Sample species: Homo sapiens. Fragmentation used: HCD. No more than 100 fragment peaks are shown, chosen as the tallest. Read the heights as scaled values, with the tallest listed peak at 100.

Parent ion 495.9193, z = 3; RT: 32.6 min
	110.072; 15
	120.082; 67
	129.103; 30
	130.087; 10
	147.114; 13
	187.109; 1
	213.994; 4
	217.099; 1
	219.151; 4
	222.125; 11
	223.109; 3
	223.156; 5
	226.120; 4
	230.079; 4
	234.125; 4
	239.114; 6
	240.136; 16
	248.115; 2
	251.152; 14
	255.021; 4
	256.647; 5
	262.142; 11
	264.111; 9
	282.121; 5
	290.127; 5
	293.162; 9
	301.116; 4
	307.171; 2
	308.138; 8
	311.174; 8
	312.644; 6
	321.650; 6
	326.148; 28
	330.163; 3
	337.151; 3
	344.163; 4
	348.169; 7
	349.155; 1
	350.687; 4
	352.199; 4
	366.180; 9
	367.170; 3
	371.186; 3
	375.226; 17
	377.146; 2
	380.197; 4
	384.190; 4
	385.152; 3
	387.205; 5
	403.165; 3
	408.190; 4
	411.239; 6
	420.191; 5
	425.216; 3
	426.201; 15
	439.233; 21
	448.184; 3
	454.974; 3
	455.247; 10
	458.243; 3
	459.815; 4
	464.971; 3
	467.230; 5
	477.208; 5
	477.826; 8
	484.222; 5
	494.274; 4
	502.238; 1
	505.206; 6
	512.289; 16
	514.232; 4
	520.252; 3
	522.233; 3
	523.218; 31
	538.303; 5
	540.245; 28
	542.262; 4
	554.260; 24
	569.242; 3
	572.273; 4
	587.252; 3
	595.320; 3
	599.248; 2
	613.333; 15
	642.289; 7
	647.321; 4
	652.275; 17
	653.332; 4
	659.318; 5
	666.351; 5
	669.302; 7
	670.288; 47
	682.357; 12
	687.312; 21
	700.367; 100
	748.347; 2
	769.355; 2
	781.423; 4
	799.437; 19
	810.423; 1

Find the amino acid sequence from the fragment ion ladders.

For precursor m/z 495.9193 and charge 3+: neutral mass 1484.736 Da.

For the y series, read from the C-terminus and start from water plus a proton (19.018):
y1 147.114: +128.096 = K
y2 262.142: +115.028 = D
y3 375.226: +113.084 = L/I
y4 512.289: +137.063 = H
y5 613.333: +101.044 = T
y6 700.367: +87.034 = S
y7 799.437: +99.070 = V
Interval from the last y ion to the full peptide (MH+): 686.31 = a gap, left open

Stepping through the b ions from the N-terminus, beginning from a proton (1.007):
b? 240.136: +239.129 = a gap, left open
b? 311.174: +71.038 = A
b? 426.201: +115.027 = D
b? 540.245: +114.044 = N
b? 687.312: +147.067 = F

Reading, N- to C-terminus: {239.129}ADNFVSTHLDK (unresolved stretches are given as masses). Any L could be I.

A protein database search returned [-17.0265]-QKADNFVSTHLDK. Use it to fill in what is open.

Gap 239.129 -> [-17.0265]-QK (239.127)
Whole peptide: calculated 1484.726 Da, measured 1484.736.

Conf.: near certain, 99%
Peak annotations:
- immonium H, 110.072
- immonium F, 120.082
- y1-H2O, 129.103
- y1-NH3, 130.087
- y1, 147.114
- int VS, 187.109
- b2-H2O, 222.125
- b2-NH3, 223.109
- int HL-CO, 223.156
- int DN, 230.079
- int TH, 239.114
- b2, 240.136
- int HL, 251.152
- y4^2, 256.647
- y2, 262.142
- b3-H2O, 293.162
- int ADN, 301.116
- y5^2, 307.171
- int STH-H2O, 308.138
- b3, 311.174
- int STH, 326.148
- b6^2, 344.163
- y6^2, 350.687
- int THL, 352.199
- int HLD, 366.180
- y3, 375.226
- int DNF, 377.146
- b4-H2O, 408.190
- int VSTH, 425.216
- b4, 426.201
- int STHL, 439.233
- int ADNF, 448.184
- int THLD, 467.230
- y4-H2O, 494.274
- y4, 512.289
- b5-H2O, 522.233
- b5-NH3, 523.218
- b5, 540.245
- y5-H2O, 595.320
- y5, 613.333
- a6, 659.318
- b6-H2O, 669.302
- b6-NH3, 670.288
- y6-H2O, 682.357
- b6, 687.312
- y6, 700.367
- b7-NH3, 769.355
- y7-H2O, 781.423
- y7, 799.437